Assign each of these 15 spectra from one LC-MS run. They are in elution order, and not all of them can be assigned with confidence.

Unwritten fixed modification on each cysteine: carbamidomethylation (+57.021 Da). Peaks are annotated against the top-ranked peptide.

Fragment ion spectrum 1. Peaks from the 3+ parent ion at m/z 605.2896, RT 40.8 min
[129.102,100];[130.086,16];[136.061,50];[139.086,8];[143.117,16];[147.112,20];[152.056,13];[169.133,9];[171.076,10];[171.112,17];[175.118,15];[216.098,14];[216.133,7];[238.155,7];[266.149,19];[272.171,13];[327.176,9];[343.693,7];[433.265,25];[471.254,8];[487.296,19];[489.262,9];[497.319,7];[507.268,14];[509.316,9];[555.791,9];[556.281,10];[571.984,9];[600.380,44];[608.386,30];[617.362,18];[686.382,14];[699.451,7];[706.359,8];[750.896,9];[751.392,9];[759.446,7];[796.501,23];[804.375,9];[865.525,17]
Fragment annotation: 147.112: y1 +K, 487.296: y4 +SRP, 600.380: y5 +I, 699.451: y6 +V, 796.501: y7 +P, 216.098: b2 +TN, 129.102: y1-H2O, 130.086: y1-NH3, 865.525: y8-H3PO4, 433.265: y8-H3PO4(2+)
Proposed sequence: TNTM(ox)NGSKS(ph)PVISRPK via the M+1 peak
Match confidence: very likely, 85%
Molecular formula: C71H126N23O28PS
Matched intensity: 43%
Residues whose order the peaks leave open: T1-N2, T3-S9, S13-P15

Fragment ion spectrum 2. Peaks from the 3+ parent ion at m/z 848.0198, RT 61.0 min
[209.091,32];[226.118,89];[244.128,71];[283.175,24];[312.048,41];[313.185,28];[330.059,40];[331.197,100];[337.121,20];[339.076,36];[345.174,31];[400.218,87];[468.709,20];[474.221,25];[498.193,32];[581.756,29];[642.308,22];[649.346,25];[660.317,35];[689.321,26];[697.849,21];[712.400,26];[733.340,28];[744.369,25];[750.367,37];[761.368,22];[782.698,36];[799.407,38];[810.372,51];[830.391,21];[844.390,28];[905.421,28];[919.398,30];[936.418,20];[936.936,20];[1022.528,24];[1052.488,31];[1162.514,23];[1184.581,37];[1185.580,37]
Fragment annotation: 331.197: y3 +PSK, 498.193: y4 +S(ph), 810.372: y7 +PSK, 244.128: b2 +DK, 345.174: b3 +T, 474.221: b4 +E, 660.317: b6 +SV, 761.368: b7 +T, 905.421: b9 +SG, 313.185: y3-H2O, 400.218: y4-H3PO4, 712.400: y7-H3PO4, 936.418: y9-H3PO4, 468.709: y9-H3PO4(2+), 1162.514: y11-H3PO4, 581.756: y11-H3PO4(2+), 226.118: b2-H2O, 642.308: b6-H2O, 830.391: b8-H2O, 1184.581: b12-H3PO4, 1185.580: b12-H3PO4 13C
Proposed sequence: DKTESVTSGPLS(ph)PEGS(ph)PSKS(ph)PSK
Match confidence: very likely, 85%
Molecular formula: C96H163N26O48P3
Matched intensity: 60%
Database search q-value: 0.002
From protein: Beta-adducin (Add2, Q05764)
Residues whose order the peaks leave open: D1-K2, S5-V6, S8-G9, P10-S16, P17-K19, P21-K23

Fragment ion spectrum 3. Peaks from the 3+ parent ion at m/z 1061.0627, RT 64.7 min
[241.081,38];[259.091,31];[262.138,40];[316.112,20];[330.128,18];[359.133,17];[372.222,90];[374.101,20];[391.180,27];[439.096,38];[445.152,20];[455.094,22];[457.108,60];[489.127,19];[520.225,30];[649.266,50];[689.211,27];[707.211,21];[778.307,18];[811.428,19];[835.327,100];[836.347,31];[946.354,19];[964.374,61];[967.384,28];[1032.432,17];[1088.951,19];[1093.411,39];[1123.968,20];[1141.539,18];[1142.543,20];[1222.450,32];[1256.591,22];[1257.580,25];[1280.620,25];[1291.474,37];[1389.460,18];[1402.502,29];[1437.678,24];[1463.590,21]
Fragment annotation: 262.138: y2 +DK, 391.180: y3 +E, 520.225: y4 +E, 649.266: y5 +E, 778.307: y6 +E, 835.327: y7 +G, 964.374: y8 +E, 1093.411: y9 +E, 1222.450: y10 +E, 1389.460: y11 +S(ph), 330.128: b3 +AEE, 445.152: b4 +D, 707.211: b6 +M(ox)D, 1463.590: b13, 946.354: y8-H2O, 1291.474: y11-H3PO4, 967.384: y17-H3PO4(2+), 1123.968: y20-H3PO4(2+), 689.211: b6-H2O, 241.081: int(EE-H2O), 259.091: int(EE), 316.112: int(DEA)
Proposed sequence: AEEDM(ox)DEALEKGEAEQS(ph)EEEGEEEEDK via the M+1 peak
Match confidence: near certain, 99%
Molecular formula: C121H187N30O66PS
Matched intensity: 58%
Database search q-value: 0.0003
From protein: Microtubule-associated protein 1B (Map1b, P15205)
Residues whose order the peaks leave open: A1-E3, M5-D6, E7-E13, A14-Q16, D26-K27

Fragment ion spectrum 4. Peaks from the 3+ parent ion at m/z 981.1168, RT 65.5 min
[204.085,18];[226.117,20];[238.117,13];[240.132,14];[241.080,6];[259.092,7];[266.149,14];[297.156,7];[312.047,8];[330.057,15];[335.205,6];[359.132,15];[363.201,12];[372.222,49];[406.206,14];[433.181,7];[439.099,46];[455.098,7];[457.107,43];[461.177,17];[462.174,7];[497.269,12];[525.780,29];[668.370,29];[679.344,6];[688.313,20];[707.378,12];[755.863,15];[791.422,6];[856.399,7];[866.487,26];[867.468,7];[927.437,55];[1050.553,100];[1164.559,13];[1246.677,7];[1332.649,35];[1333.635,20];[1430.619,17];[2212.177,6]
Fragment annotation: 372.222: y3 +PQK, 668.370: y6 +PAQ, 1050.553: y10, 525.780: y10(2+), 1246.677: y12 +PV, 755.863: y14(2+) +PS(ph), 688.313: b6, 856.399: b8 +PA, 927.437: b9 +A, 1430.619: b14, 1164.559: b12-H3PO4, 1332.649: b14-H3PO4, 226.117: int(QP), 240.132: int(PAA), 241.080: int(EE-H2O), 259.092: int(EE), 266.149: int(PAP), 297.156: int(PAQ), 461.177: int(PS(ph)PV)
Proposed sequence: TAEEKEPAAPAS(ph)PAPS(ph)PVPSPTPAQPQK via the M+1 peak
Match confidence: very likely, 90%
Molecular formula: C122H196N32O48P2
Matched intensity: 60%
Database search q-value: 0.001
From protein: MAP7 domain-containing protein 1 (Map7d1, A0A8I5ZM56)
Residues whose order the peaks leave open: T1-E6, P7-A8, P10-A14, P15-S16, P17-V18, P19-T22, P23-Q25, P26-K28

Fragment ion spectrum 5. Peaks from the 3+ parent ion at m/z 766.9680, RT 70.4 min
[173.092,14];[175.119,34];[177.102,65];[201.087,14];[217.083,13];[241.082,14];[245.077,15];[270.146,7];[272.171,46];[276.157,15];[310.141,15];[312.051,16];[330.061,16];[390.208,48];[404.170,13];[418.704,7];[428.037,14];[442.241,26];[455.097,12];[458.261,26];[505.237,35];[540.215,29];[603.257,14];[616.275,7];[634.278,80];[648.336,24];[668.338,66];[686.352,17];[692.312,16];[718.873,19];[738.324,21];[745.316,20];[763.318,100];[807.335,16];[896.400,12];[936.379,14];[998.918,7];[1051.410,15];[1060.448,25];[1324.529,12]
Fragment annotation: 175.119: y1 +R, 390.208: y3 +SQ, 505.237: y4 +D, 634.278: y5 +E, 763.318: y6 +E, 896.400: b8, 616.275: y5-H2O, 745.316: y6-H2O, 1060.448: y9-H3PO4, 177.102: a2, 217.083: int(ED-CO), 245.077: int(ED)
Proposed sequence: GFPAHEQEDEDS(ph)LEEDSQR via the M+1 peak
Match confidence: very likely, 90%
Molecular formula: C90H133N26O43P
Matched intensity: 46%
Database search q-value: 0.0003
From protein: NAC alpha domain containing (Nacad, A0ABK0L8A8)
Residues whose order the peaks leave open: G1-E8, D9-L13, S17-Q18

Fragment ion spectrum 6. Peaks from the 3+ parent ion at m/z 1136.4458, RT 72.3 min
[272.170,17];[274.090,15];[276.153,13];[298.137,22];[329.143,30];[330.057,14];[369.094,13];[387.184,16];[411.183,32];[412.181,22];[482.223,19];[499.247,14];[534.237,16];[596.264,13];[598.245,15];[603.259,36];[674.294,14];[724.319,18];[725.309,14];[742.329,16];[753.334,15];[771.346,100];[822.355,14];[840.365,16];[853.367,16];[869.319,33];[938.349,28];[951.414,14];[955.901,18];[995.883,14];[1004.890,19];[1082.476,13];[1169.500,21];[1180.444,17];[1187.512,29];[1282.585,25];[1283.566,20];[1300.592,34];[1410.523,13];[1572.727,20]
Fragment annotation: 276.153: y2 +EK, 534.237: y4 +EE, 869.319: y7 +PAS(ph), 329.143: b3 +QAE, 499.247: b5 +VA, 742.329: b7 +DQ, 1187.512: b11, 1300.592: b12 +L, 387.184: y3-H2O, 603.259: y5-H3PO4, 674.294: y6-H3PO4, 771.346: y7-H3PO4, 938.349: y8-H3PO4, 1180.444: y10-H3PO4, 1410.523: y12-H3PO4, 411.183: b4-NH3, 482.223: b5-NH3, 596.264: b6-H2O, 724.319: b7-H2O, 725.309: b7-NH3, 853.367: b8-NH3, 1169.500: b11-H2O, 1282.585: b12-H2O, 1283.566: b12-NH3, 298.137: int(PAE), 412.181: int(PAEN), 598.245: int(PAENGE)
Proposed sequence: QAEVADQQTTDLPAENGETENQS(ph)PAS(ph)EEEK via the M+2 peak
Match confidence: likely, 80%
Other possibilities: QAEVADQQTTDLPAEN(deam)GET(ph)ENQSPAS(ph)EEEK via the M+1 peak (long shot, 5%)
From protein: High-mobility group nucleosome binding domain 1 (Hmgn1, Q5U1W8)

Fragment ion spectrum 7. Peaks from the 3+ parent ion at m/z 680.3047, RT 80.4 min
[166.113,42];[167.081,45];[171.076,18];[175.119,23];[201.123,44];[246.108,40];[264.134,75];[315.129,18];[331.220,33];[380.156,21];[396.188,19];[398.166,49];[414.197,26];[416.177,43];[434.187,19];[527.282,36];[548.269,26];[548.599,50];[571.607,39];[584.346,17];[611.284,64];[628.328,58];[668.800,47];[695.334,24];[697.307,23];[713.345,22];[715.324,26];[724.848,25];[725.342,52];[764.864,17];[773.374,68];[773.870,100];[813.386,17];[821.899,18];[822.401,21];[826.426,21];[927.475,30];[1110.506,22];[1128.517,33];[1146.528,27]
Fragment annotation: 175.119: y1 +R, 331.220: y2 +R, 166.113: y2(2+), 611.284: y11(2+), 668.800: y12(2+) +N(deam), 725.342: y13(2+) +L, 773.870: y14(2+) +P, 822.401: y15(2+) +P, 548.599: y15(3+), 1146.528: y10-H2O, 764.864: y14-H2O(2+), 813.386: y15-H2O(2+), 201.123: a2, 246.108: int(GST)
Proposed sequence: DLS(ph)PPLN(deam)GSTVSCSPDRR
Match confidence: very likely, 85%
Molecular formula: C79H132N25O34PS
Matched intensity: 41%
Residues whose order the peaks leave open: D1-S3, G8-D16

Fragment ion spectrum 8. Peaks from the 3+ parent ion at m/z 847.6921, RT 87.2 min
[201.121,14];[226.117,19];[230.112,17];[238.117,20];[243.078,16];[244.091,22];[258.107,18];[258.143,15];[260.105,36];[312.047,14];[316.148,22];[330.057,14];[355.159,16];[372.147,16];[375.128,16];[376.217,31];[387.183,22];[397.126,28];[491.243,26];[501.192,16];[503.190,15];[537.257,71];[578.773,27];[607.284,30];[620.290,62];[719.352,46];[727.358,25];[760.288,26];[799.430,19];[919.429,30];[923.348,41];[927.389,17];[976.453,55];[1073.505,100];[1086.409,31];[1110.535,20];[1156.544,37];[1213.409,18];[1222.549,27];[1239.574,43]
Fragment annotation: 376.217: y3 +TQK, 491.243: y4 +D, 620.290: y5 +E, 719.352: y6 +V, 919.429: y8 +AE, 976.453: y9 +G, 1073.505: y10 +P, 537.257: y10(2+), 260.105: b2 +MQ, 375.128: b3 +D, 503.190: b4 +Q, 760.288: b6 +QE, 923.348: b7 +Y, 1086.409: b8 +Y, 258.143: y2-NH3, 1156.544: y11-H3PO4, 578.773: y11-H3PO4(2+), 243.078: b2-NH3, 201.121: int(VT), 226.117: int(PGA), 230.112: int(TQ), 244.091: int(QD), 258.107: int(QE), 355.159: int(PGAE), 372.147: int(QDQ), 501.192: int(DQQE)
Proposed sequence: MQDQQEYYVTT(ph)PGAEVEDTQK via the M+1 peak
Match confidence: very likely, 95%
Molecular formula: C104H159N26O44PS
Matched intensity: 72%
Residues whose order the peaks leave open: M1-Q2, Q5-E6, V9-T11, A14-E15, T19-K21

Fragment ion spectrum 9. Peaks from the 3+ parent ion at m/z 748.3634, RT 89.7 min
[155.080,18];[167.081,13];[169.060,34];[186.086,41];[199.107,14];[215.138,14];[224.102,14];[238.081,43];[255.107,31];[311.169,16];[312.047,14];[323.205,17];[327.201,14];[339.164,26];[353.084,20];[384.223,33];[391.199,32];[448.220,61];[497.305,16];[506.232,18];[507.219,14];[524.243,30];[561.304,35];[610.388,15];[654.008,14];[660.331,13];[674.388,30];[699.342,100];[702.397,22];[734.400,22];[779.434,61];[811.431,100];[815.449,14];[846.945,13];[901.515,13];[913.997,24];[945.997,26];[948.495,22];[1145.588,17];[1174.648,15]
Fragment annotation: 391.199: y3 +PM(ox)K, 448.220: y4 +G, 561.304: y5 +L, 674.388: y6 +L, 901.515: y9 +GAV, 1145.588: y11 +DQ(deam), 734.400: y14(2+) +PPK, 811.431: y16(2+) +PG, 846.945: y17(2+) +A, 945.997: y19(2+) +PT, 186.086: b2 +GQ, 353.084: b3 +S(ph), 327.201: y3-CH4SO, 384.223: y4-CH4SO, 497.305: y5-CH4SO, 610.388: y6-CH4SO, 702.397: y14-CH4SO(2+), 779.434: y16-CH4SO(2+), 913.997: y19-CH4SO(2+), 169.060: b2-NH3, 255.107: b3-H3PO4, 524.243: b6-H3PO4, 155.080: int(PG), 199.107: int(PT), 323.205: int(PPK)
Proposed sequence: GQS(ph)PTAPGPPKDQ(deam)GAVLLGPM(ox)K
Match confidence: very likely, 90%
Molecular formula: C94H156N25O34PS
Matched intensity: 68%
From protein: Microtubule-associated protein 6 (Map6, Q63560)
Residues whose order the peaks leave open: G1-Q2, P4-T5, P7-G8, P9-K11, D12-Q13, G14-V16, P20-K22

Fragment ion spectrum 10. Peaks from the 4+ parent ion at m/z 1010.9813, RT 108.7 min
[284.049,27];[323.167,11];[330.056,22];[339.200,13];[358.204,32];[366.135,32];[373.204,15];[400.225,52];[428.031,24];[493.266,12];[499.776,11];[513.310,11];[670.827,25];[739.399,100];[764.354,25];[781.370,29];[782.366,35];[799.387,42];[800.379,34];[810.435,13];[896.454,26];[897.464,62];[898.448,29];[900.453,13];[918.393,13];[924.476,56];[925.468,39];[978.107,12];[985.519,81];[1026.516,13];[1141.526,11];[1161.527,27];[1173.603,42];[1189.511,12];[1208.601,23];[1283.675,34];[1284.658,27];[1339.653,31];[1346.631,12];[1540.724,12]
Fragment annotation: 400.225: y3 +PQR, 513.310: y4 +L, 739.399: y6 +PE, 810.435: y7 +A, 897.464: y8 +S, 1026.516: y9 +E, 1141.526: y10 +N(deam), 1339.653: y12 +PT, 799.387: b9, 896.454: b10 +P, 1284.658: b14, 781.370: b9-H2O, 782.366: b9-NH3, 323.167: int(QPP), 339.200: int(LPQ)
Proposed sequence: TGPSGQSLAPPPPPY(ph)RQPPGVPNGPSSPTN(deam)ESAPELPQR via the M+1 peak
Match confidence: toss-up, 55%
Other possibilities: TGPSGQSLAPPPPPY(ph)RQPPGVPN(deam)GPSSPTNESAPELPQR via the M+1 peak (long shot, 15%); TGPSGQSLAPPPPPYRQPPGVPNGPSS(ph)PTNESAPELPQR via the M+2 peak (long shot, 10%)

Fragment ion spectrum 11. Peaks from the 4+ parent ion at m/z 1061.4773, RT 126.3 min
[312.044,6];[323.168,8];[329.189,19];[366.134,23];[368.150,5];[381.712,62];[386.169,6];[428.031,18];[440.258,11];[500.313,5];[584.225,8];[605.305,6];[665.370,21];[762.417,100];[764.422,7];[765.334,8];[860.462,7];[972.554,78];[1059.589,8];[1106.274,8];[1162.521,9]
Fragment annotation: 440.258: y4, 665.370: y6 +PQ, 762.417: y7 +P, 381.712: y7(2+), 972.554: y9 +PL, 1059.589: y10 +S, 386.169: b3 +EQQ, 368.150: b3-H2O, 584.225: b5-H2O, 323.168: int(PPQ)
Proposed sequence: EQQDTAESSDDFGSQLRHDYVEDSSEGGLSPLPPQPPAR via the M+1 peak
Match confidence: toss-up, 45%
Other possibilities: EQQDTAESSDDFGSQ(deam)LRHDYVEDSSEGGLSPLPPQPPAR (long shot, 10%)
The extra dalton could be deamidation or an isotope peak.

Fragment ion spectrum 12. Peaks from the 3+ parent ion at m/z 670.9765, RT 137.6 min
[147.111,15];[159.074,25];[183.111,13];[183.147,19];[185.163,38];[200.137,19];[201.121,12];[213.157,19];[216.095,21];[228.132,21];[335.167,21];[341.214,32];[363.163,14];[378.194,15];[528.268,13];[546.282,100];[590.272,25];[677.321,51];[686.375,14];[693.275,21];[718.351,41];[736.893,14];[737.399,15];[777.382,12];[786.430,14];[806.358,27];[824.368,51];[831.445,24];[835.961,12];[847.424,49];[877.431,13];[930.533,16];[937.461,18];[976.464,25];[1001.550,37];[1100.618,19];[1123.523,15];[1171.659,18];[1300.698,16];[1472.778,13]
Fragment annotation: 147.111: y1 +K, 378.194: y4 +SGS, 546.282: y6 +PA, 677.321: y7 +M, 847.424: y9 +GI, 976.464: y10 +E, 528.268: y6-H2O, 216.095: int(ASG)
Proposed sequence: S(ph)PPSGSQSLLEGIMPASGSK via the M+1 peak
Match confidence: toss-up, 40%
Other possibilities: SPPSGS(ph)Q(deam)SLLEGIMPASGSK (long shot, 35%); SPPSGSQS(ph)LLEGIMPASGSK via the M+1 peak (long shot, 5%)

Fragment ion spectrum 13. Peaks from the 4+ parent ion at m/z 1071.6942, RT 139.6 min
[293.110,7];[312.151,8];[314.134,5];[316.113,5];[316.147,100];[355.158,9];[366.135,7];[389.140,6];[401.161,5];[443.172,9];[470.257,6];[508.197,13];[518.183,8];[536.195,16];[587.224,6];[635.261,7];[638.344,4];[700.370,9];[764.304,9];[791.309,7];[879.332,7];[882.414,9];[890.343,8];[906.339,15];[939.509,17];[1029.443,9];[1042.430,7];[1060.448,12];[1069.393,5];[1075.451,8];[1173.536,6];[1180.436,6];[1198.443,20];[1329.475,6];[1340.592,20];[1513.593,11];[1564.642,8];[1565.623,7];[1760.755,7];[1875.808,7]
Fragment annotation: 316.147: y3 +PEA, 1513.593: y13, 316.113: b3 +GEE, 536.195: b5 +GY, 890.343: b8 +PQE, 1060.448: b10 +GI, 1173.536: b11 +L, 1564.642: b14 +EDM(ox), 1760.755: b16 +PV, 1875.808: b17 +D, 518.183: b5-H2O, 1042.430: b10-H2O, 293.110: int(YE), 312.151: int(PVD), 314.134: int(PSE), 355.158: int(PQE), 443.172: int(PSEE), 635.261: int(PSSEAY), 638.344: int(PQEGIL)
Proposed sequence: GEEGYPQEGILEDM(ox)PVDPSSEAYEMPSEEGYQDYEPEA via the M+1 peak
Match confidence: very likely, 85%
Molecular formula: C183H260N40O75S2
Matched intensity: 55%
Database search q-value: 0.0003
From protein: Alpha-synuclein (Snca, P37377)
Residues whose order the peaks leave open: G1-E3, G4-Y5, P6-E8, G9-I10, E12-M14, P15-V16, P18-M25, P26-E35, P36-A38

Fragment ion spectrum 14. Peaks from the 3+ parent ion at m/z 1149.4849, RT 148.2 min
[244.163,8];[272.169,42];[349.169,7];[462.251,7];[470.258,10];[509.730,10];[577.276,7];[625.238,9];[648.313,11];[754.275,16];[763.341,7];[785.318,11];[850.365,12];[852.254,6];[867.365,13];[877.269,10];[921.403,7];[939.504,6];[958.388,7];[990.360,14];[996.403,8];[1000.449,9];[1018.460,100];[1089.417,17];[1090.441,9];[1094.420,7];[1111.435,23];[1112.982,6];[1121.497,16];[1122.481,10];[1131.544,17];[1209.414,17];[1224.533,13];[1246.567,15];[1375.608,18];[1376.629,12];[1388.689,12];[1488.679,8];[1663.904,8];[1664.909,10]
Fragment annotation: 349.169: y3 +DSK, 462.251: y4 +L, 577.276: y5 +D, 648.313: y6 +A, 763.341: y7 +D, 850.365: y8 +S, 921.403: y9 +A, 1018.460: y10 +P, 509.730: y10(2+), 1131.544: y11 +L, 1246.567: y12 +D, 1375.608: y13 +E, 1488.679: y14 +I, 877.269: b8, 990.360: b9 +L, 1089.417: b10 +V, 1000.449: y10-H2O
Proposed sequence: EAMDDEGELVP(ox)DDVS(ph)EEIEDLPASDADLDSK via the M+2 peak
Match confidence: very likely, 90%
Molecular formula: C137H215N32O67PS
Matched intensity: 49%
Residues whose order the peaks leave open: E1-E8, P11-E17, D29-K31

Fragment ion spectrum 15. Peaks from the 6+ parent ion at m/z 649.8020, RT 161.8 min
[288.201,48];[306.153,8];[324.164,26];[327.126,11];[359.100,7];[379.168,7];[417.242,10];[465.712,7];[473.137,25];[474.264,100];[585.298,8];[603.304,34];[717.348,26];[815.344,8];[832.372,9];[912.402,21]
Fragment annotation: 288.201: y2 +LR, 417.242: y3 +E, 474.264: y4 +G, 603.304: y5 +E, 717.348: y6 +N, 832.372: y7 +D, 324.164: b3 +VHS, 585.298: y5-H2O, 815.344: y7-NH3, 912.402: y8-NH3, 306.153: b3-H2O, 327.126: int(PDN), 379.168: int(HSPG)
Proposed sequence: VHSPGHPHAHLPEHSGHELGHGHQEFDPDNEGELR via the M+1 peak
Match confidence: toss-up, 55%

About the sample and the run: Species in the dataset: Macaca mulatta and Rattus norvegicus. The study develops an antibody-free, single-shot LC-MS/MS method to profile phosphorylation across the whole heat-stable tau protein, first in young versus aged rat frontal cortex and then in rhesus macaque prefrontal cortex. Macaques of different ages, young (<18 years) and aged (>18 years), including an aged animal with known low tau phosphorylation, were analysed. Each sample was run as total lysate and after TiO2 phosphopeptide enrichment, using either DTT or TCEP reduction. Peptides were generated by digestion with trypsin. Note that the instrument was Q Exactive.